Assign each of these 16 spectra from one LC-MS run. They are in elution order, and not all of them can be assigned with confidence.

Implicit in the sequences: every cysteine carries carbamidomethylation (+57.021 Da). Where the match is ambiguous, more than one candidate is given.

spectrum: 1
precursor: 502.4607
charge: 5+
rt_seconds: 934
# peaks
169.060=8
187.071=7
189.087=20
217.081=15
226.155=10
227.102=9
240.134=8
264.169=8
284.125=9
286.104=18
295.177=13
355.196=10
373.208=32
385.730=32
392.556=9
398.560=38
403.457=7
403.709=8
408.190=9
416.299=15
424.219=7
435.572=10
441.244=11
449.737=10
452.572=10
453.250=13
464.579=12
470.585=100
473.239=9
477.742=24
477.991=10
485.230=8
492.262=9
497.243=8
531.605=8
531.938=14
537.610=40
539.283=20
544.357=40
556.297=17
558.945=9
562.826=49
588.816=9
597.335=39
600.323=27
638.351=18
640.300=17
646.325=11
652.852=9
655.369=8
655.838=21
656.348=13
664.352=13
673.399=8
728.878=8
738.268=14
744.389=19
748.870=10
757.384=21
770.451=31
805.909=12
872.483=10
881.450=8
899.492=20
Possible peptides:
#1 QGKLEVEGGPGEQAQQKGEGKPEK, probability 90%
Calculated monoisotopic mass: 2507.2616 Da
Peak assignments:
  169.060 b2-NH3
  284.125 internal-PGE
  355.196 y3-H2O
  373.208 y3
  449.737 b9 2+
  492.262 y9-NH3 2+
  537.610 y15 3+
  539.283 b5-NH3
  556.297 y10-NH3 2+
  600.323 y11 2+
  638.351 b6-NH3
  646.325 b13-H2O 2+
  655.838 y12-NH3 2+
  664.352 y12 2+
  728.878 y13 2+
  744.389 y7
  748.870 y14-NH3 2+
  757.384 y14 2+
  805.909 y15 2+
  872.483 y8

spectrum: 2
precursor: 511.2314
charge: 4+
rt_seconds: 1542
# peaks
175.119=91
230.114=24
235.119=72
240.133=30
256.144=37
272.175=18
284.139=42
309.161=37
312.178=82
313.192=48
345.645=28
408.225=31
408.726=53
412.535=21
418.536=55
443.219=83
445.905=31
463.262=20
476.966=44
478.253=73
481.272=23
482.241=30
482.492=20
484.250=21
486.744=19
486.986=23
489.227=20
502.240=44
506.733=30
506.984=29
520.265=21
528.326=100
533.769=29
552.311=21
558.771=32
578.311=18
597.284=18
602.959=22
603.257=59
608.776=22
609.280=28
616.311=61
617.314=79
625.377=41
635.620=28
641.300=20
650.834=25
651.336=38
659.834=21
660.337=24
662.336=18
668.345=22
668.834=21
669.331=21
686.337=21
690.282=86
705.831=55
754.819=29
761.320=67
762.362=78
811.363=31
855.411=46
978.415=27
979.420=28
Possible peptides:
#1 HPWISHRS(ph)TVASCMHR, probability 55%
#2 HPWISHRST(ph)VASCMHR, probability 25%
#3 HPWIS(ph)HRSTVASCMHR, probability 20%
Peak assignments under the best match:
  175.119 y1
  235.119 b2
  312.178 y2
  345.645 y5 2+
  443.219 y3
  476.966 y15 4+
  506.733 prec-H2O 4+
  506.984 prec-H2O 4+ iso1
  603.257 y4
  635.620 y15 3+
  641.300 b10 2+
  690.282 y5
  705.831 y12-H3PO4 2+
  754.819 y12 2+
  761.320 y6
  811.363 y13 2+
  855.411 y14-H3PO4 2+

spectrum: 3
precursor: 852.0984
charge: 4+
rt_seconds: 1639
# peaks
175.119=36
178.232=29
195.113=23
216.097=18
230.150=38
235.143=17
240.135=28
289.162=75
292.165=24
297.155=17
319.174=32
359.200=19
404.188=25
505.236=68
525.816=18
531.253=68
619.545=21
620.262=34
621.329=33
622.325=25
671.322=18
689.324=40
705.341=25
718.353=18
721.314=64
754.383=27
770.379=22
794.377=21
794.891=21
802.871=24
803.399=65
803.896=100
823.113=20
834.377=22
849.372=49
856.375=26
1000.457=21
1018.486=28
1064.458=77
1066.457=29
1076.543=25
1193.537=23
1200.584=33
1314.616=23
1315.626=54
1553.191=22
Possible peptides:
#1 TKEYVS(ph)NDATQS(ph)DDEEKLQSQQTDTDGGR, probability 35%
#2 TKEYVS(ph)NDAT(ph)QSDDEEKLQSQQTDTDGGR, probability 25%
#3 TKEYVSNDAT(ph)QS(ph)DDEEKLQSQQTDTDGGR, probability 20%
Peak assignments under the best match:
  175.119 y1
  230.150 b2
  289.162 y3
  404.188 y4
  505.236 y5
  620.262 y6
  621.329 b5
  721.314 y7
  849.372 y8
  1064.458 y10

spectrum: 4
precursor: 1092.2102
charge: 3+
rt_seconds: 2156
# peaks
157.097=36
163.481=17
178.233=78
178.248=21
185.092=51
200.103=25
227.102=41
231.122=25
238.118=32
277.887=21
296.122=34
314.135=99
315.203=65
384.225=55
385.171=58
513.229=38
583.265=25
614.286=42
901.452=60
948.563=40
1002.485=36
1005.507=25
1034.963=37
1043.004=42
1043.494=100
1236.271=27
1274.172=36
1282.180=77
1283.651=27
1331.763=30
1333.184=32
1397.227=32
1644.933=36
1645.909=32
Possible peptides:
#1 SPEAQTPVQEEAKHPTDIRPPEQVKS(ph)PAK, probability 90%
Calculated monoisotopic mass: 3273.6031 Da
Peak assignments:
  157.097 a2
  185.092 b2
  200.103 internal-AQ
  227.102 internal-PE
  296.122 b3-H2O
  314.135 b3
  315.203 y3
  384.225 y4-H3PO4
  385.171 b4
  513.229 b5
  614.286 b6
  1282.180 y23-H3PO4 2+
  1283.651 b23 2+
  1331.763 y12-H3PO4
  1333.184 b24 2+
  1397.227 b25 2+
  1644.933 y15-H3PO4

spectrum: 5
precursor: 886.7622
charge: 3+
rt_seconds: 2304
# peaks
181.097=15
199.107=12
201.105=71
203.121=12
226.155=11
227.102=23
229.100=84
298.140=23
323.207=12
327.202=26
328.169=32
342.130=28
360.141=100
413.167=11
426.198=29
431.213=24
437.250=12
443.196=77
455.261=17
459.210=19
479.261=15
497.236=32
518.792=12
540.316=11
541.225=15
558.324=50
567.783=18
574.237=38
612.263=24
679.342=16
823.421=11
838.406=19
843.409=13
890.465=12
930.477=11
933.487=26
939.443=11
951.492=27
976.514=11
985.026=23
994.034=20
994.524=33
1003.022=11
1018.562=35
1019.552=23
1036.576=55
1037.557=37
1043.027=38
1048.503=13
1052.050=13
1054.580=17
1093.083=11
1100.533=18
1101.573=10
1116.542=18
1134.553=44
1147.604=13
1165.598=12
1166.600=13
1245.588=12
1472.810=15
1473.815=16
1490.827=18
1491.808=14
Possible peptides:
#1 MPMVDPEAQAPTKQPPKSS(ph)PNTVK, probability 70%
#2 MPMVDPEAQAPTKQPPKS(ph)SPNTVK, probability 15%
Peak assignments under the best match:
  181.097 internal-PT-H2O
  199.107 internal-PT
  201.105 a2
  226.155 internal-PK
  227.102 internal-PE
  229.100 b2
  298.140 internal-PEA
  323.207 internal-PPK
  327.202 internal-PTK
  328.169 internal-PMV
  342.130 b3-H2O
  360.141 b3
  413.167 internal-DPEA
  426.198 internal-PEAQ
  431.213 a4
  443.196 internal-PMVD
  455.261 internal-PTKQ
  459.210 b4
  497.236 internal-PEAQA
  518.792 y10-H3PO4 2+
  540.316 y5-H2O
  558.324 y5
  567.783 y10 2+
  574.237 b5
  994.034 y19-H3PO4 2+
  1036.576 y10-H3PO4
  1043.027 y19 2+
  1100.533 y20 2+
  1116.542 y10-H2O
  1134.553 y10
  1166.600 y22-H3PO4 2+
  1245.588 y11-NH3
  1490.827 y14-H3PO4

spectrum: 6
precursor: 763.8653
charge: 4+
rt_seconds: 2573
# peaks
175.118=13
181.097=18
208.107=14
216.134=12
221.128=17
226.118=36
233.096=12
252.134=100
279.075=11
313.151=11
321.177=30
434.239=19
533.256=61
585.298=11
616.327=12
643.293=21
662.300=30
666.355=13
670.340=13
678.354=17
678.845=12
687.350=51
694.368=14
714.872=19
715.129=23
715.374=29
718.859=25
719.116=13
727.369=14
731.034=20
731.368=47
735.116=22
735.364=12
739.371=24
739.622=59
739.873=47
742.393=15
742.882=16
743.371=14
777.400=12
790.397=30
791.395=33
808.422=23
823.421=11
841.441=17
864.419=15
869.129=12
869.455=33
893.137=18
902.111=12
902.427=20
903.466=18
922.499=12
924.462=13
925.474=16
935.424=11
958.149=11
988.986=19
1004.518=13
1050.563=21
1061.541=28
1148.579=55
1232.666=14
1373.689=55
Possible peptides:
#1 T(ph)PALS(ph)PQRPLTTQQPQSGTLKEPDSSK, probability 75%
#2 T(ph)PALSPQRPLT(ph)TQQPQSGTLKEPDSSK, probability 10%
#3 T(ph)PALSPQRPLTT(ph)QQPQSGTLKEPDSSK, probability 10%
Peak assignments under the best match:
  181.097 b2-H3PO4
  216.134 y2-H2O
  226.118 internal-PQ
  252.134 b3-H3PO4
  279.075 b2
  313.151 internal-PQS
  321.177 y3
  533.256 y5
  662.300 y6
  678.354 y13-H2O 2+
  678.845 y13-NH3 2+
  687.350 y13 2+
  727.369 b13-H3PO4 2+
  739.371 prec-H3PO4 4+
  739.622 prec-H3PO4 4+ iso1
  739.873 prec-H3PO4 4+ iso2
  790.397 y7
  791.395 b14-H3PO4 2+
  808.422 y22 3+
  903.466 y8
  925.474 y25 3+
  1004.518 y9
  1061.541 y10
  1148.579 y11
  1373.689 y13

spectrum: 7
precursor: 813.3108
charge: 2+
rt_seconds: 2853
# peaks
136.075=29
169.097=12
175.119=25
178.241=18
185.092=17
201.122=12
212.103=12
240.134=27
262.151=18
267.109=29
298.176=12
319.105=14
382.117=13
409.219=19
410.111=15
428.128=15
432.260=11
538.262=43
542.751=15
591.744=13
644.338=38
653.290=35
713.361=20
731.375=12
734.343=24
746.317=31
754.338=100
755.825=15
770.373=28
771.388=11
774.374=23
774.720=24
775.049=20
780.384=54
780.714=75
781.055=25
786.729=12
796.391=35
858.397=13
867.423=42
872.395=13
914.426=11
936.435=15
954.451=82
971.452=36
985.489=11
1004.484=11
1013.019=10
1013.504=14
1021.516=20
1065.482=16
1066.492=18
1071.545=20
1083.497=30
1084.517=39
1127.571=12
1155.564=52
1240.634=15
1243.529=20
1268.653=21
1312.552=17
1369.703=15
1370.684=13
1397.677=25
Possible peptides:
#1 QSS(ph)CESITDEFSR, probability 65%
#2 QS(ph)SCESITDEFSR, probability 30%
Peak assignments under the best match:
  175.119 y1
  262.151 y2
  409.219 y3
  538.262 y4
  653.290 y5
  754.338 y6
  867.423 y7
  936.435 y8-H2O
  954.451 y8
  1065.482 y9-H2O
  1066.492 y9-H2O iso1
  1083.497 y9
  1243.529 y10
  1312.552 y11-H3PO4

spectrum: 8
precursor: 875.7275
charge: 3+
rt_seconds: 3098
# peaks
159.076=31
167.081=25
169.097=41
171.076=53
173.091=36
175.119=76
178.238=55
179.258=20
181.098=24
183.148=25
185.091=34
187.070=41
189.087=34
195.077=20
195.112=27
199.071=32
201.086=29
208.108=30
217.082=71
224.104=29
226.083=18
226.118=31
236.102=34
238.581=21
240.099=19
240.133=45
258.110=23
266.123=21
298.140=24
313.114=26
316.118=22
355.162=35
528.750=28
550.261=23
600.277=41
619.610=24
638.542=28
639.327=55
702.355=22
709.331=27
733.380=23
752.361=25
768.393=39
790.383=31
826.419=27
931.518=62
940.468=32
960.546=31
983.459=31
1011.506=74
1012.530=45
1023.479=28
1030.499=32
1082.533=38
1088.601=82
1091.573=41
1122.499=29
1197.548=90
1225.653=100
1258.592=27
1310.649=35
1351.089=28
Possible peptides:
#1 ET(ph)AAAHQASSSPPIDAATAEPYGFR, probability 35%
#2 ETAAAHQASSS(ph)PPIDAATAEPYGFR, probability 35%
#3 ETAAAHQASS(ph)SPPIDAATAEPYGFR, probability 10%
#4 ETAAAHQAS(ph)SSPPIDAATAEPYGFR, probability 10%
Peak assignments under the best match:
  175.119 y1
  355.162 b4-H3PO4
  639.327 y5
  940.468 y8
  1011.506 y9
  1082.533 y10
  1197.548 y11
  1310.649 y12

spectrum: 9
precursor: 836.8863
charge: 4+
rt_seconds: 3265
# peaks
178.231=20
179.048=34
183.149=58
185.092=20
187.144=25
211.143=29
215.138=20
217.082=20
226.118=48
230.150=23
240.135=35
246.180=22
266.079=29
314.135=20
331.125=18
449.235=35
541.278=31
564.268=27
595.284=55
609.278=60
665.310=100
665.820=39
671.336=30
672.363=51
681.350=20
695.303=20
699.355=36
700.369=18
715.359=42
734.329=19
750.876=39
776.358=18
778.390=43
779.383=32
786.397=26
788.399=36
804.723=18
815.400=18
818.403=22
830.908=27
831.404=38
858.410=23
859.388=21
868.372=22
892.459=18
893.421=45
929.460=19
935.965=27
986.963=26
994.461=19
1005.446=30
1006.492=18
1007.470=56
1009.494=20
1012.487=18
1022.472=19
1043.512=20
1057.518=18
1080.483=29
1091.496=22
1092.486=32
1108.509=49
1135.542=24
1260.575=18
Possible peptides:
#1 ETTKVGT(ph)PTDIHS(ph)EKELPITNDITDSSQK, probability 45%
#2 ET(ph)TKVGTPTDIHS(ph)EKELPITNDITDSSQK, probability 15%
#3 ETT(ph)KVGTPTDIHS(ph)EKELPITNDITDSSQK, probability 10%
#4 ETTKVGT(ph)PT(ph)DIHSEKELPITNDITDSSQK, probability 5%
Peak assignments under the best match:
  314.135 b3-H2O
  331.125 internal-TND
  449.235 y4
  564.268 y5
  665.310 y6
  778.390 y7
  893.421 y8
  1007.470 y9
  1012.487 b10-H3PO4
  1091.496 y10-NH3
  1108.509 y10

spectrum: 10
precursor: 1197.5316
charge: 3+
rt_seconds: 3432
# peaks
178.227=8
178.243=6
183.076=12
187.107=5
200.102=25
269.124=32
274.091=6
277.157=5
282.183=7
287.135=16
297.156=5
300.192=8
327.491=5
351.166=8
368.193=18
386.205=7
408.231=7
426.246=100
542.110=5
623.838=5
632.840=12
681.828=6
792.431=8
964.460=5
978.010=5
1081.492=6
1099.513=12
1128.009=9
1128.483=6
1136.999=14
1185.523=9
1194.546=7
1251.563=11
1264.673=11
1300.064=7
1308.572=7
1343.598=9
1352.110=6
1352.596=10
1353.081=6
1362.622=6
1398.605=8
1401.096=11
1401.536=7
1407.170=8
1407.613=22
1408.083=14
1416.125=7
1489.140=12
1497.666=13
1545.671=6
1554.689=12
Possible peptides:
#1 AQSVLYQSDLDESESCTAEDGATSRPLSS(ph)PPGR, probability 75%
#2 AQSVLYQSDLDESESCTAEDGATSRPLS(ph)SPPGR, probability 10%
Peak assignments under the best match:
  183.076 b2-NH3
  187.107 internal-SV
  200.102 b2
  269.124 b3-H2O
  277.157 internal-LY
  282.183 internal-SVL-H2O
  287.135 b3
  300.192 internal-SVL
  368.193 b4-H2O
  386.205 b4
  426.246 y4
  632.840 y13-H3PO4 2+
  681.828 y13 2+
  792.431 y8-H3PO4
  964.460 y19-H3PO4 2+
  1136.999 y22-H3PO4 2+
  1264.673 y13-H3PO4
  1300.064 y24 2+
  1308.572 y25-H3PO4 2+
  1352.110 y26-H3PO4 2+
  1401.096 y26 2+
  1416.125 y27-H3PO4 2+
  1497.666 y28-H3PO4 2+

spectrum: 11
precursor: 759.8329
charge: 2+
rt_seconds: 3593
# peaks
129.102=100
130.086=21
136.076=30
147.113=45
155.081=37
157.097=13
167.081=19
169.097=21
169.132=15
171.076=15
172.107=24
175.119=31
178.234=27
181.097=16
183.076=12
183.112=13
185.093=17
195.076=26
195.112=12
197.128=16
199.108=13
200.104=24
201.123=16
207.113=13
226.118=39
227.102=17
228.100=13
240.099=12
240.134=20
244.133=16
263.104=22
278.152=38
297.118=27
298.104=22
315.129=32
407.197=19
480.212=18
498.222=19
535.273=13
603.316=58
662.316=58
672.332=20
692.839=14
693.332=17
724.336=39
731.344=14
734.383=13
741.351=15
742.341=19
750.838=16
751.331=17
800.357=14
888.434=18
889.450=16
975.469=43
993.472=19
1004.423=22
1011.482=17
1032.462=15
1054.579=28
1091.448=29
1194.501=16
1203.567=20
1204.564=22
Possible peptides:
#1 QADLSFSS(ph)PVEMK, probability 95%
#2 QADLSFS(ph)SPVEMK, probability 5%
Calculated monoisotopic mass: 1517.6473 Da
Peak assignments under the best match:
  129.102 y1-H2O
  130.086 y1-NH3
  147.113 y1
  172.107 a2
  183.076 b2-NH3
  200.104 b2
  278.152 y2
  297.118 b3-H2O
  298.104 b3-NH3
  315.129 b3
  407.197 y3
  498.222 b5-NH3
  603.316 y5
  662.316 b6
  672.332 y6-H3PO4
  731.344 b7-H2O
  993.472 y9-H3PO4
  1004.423 y8
  1091.448 y9

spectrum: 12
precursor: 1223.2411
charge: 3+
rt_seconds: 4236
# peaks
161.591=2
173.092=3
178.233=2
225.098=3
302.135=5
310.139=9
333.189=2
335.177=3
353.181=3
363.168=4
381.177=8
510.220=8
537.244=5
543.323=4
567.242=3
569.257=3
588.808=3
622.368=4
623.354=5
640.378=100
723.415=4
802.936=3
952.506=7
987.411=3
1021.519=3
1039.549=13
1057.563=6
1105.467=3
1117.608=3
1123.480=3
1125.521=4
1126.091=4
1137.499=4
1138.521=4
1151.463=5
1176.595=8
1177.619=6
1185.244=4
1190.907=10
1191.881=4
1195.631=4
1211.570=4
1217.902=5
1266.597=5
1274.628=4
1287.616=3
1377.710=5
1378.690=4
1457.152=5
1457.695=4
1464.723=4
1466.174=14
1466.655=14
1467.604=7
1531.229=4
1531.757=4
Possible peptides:
#1 (pyro)-QPTAEGSGSDTHSVESLTAQNLSLHSGTAT(ph)PPLTGR, probability 75%
#2 (pyro)-QPTAEGSGSDTHSVESLTAQNLSLHS(ph)GTATPPLTGR, probability 5%
Peak assignments under the best match:
  173.092 internal-TA
  225.098 internal-HS
  302.135 internal-TAE
  310.139 b3
  333.189 y3
  353.181 a4
  363.168 b4-H2O
  381.177 b4
  510.220 b5
  543.323 y5
  567.242 b6
  588.808 y12-H3PO4 2+
  622.368 y6-H2O
  623.354 y6-NH3
  640.378 y6
  723.415 y7-H3PO4
  1039.549 y11-H3PO4
  1151.463 b12

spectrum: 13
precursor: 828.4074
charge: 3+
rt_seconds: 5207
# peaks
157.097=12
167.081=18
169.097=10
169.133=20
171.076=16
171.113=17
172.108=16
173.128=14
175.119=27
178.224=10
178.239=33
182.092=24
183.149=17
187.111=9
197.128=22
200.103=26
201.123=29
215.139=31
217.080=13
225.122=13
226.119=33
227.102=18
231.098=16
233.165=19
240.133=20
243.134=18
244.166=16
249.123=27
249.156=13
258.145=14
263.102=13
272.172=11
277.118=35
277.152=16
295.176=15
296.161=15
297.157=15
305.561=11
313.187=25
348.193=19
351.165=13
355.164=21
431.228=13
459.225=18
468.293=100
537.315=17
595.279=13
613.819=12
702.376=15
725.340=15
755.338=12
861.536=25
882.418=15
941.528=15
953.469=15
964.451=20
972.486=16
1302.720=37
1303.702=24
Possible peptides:
#1 QALYLMFDTPQESPVKS(ph)PPVR, probability 90%
Calculated monoisotopic mass: 2482.1967 Da
Peak assignments:
  172.108 a2
  175.119 y1
  182.092 b2-H2O
  200.103 b2
  295.176 b3-H2O
  296.161 b3-NH3
  313.187 b3
  348.193 internal-ALY
  355.164 internal-PQE
  459.225 b4-NH3
  468.293 y4
  537.315 y5-H3PO4
  861.536 y8-H3PO4
  882.418 y15 2+
  964.451 b8-H2O
  1302.720 y12-H3PO4

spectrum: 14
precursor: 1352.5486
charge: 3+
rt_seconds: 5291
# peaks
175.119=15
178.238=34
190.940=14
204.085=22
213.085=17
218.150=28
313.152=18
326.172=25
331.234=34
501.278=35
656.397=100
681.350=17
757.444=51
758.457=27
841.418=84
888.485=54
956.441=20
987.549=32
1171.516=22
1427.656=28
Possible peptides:
#1 IDEPNT(ph)PYHNMIGDDEDAYSDS(ph)EGNEVMTPDILAK, probability 20%
#2 IDEPNT(ph)PYHNMIGDDEDAYS(ph)DSEGNEVMTPDILAK, probability 15%
#3 IDEPNT(ph)PYHNMIGDDEDAY(ph)SDSEGNEVMTPDILAK, probability 5%
Peak assignments under the best match:
  213.085 internal-PD
  218.150 y2
  326.172 internal-PDI
  331.234 y3
  656.397 y6
  757.444 y7
  888.485 y8
  987.549 y9

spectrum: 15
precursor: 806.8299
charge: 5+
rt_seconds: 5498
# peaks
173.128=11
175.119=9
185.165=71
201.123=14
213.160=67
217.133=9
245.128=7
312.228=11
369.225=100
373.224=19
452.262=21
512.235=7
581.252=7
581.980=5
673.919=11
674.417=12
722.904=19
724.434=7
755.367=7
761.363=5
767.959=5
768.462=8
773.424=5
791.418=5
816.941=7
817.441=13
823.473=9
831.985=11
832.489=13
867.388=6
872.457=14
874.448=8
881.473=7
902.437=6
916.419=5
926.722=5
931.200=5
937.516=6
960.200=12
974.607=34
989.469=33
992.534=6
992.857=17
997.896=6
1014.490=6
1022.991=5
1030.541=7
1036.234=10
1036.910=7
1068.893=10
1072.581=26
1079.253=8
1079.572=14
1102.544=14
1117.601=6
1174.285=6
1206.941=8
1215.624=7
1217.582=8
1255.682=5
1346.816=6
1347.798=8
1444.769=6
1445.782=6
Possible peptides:
#1 IVVTGNNEDISFSRPADLDLIQSTPFKPLALKT(ph)PPR, probability 90%
Calculated monoisotopic mass: 4029.0976 Da
Peak assignments:
  173.128 internal-VT-CO
  175.119 y1
  185.165 a2
  201.123 internal-VT
  213.160 b2
  217.133 internal-PF-CO
  245.128 internal-PF
  312.228 b3
  369.225 y3
  373.224 internal-PFK
  452.262 y4-H3PO4
  512.235 internal-PADLD
  673.919 y12-H3PO4 2+
  674.417 y12-H3PO4 2+ iso1
  722.904 y12 2+
  724.434 y13-H3PO4 2+
  767.959 y14-H3PO4 2+
  768.462 y14-H3PO4 2+ iso1
  773.424 y13 2+
  791.418 y6
  816.941 y14 2+
  817.441 y14 2+ iso1
  831.985 y15-H3PO4 2+
  832.489 y15-H3PO4 2+ iso1
  872.457 y15-NH3 2+
  937.516 y16 2+
  974.607 y9-H3PO4
  992.534 y26 3+
  1072.581 y9
  1346.816 y12-H3PO4
  1444.769 y25 2+

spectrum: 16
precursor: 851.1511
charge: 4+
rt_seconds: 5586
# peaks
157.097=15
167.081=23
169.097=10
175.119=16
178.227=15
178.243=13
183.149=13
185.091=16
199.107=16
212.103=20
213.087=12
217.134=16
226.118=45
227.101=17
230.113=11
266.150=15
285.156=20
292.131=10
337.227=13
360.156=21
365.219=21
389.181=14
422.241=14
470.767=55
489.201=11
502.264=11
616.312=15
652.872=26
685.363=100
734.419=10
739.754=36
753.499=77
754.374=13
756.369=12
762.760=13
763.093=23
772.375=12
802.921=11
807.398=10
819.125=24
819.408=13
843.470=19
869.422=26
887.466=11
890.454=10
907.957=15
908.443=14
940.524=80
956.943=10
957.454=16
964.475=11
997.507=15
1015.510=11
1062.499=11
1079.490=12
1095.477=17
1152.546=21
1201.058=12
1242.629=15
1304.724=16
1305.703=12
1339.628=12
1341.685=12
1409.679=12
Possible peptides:
#1 GVQTPQYLNPFDEPETFVMIKDS(ph)PPQSTR, probability 90%
Calculated monoisotopic mass: 3400.5687 Da
Peak assignments:
  157.097 b2
  175.119 y1
  285.156 b3
  360.156 internal-PFD
  389.181 internal-PQY
  489.201 internal-PFDE
  502.264 internal-PQYL
  616.312 internal-PQYLN
  685.363 y6
  754.374 y7-H3PO4
  756.369 b7-H2O
  869.422 y8-H3PO4
  887.466 b8
  907.957 y16-H3PO4 2+
  956.943 y16 2+
  997.507 y9-H3PO4
  1095.477 y9
  1201.058 y20 2+
  1339.628 y11

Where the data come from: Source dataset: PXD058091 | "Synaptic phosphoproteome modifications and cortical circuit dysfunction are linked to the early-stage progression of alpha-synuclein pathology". Sample from Mus musculus. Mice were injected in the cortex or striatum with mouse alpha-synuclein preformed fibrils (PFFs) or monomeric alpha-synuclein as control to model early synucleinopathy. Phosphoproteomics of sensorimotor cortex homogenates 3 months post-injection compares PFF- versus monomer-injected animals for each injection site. Conditions of this sample: strain: C57; material: sensorimotor cortex homogenate; treatment: alpha-synuclein preformed fibrils; time: 3 months post-injection; extract: phosphopeptide enrichment (PolyMAC). Proteolysis was carried out with trypsin. The instrument was Orbitrap Fusion Lumos, and the fragmentation method was HCD.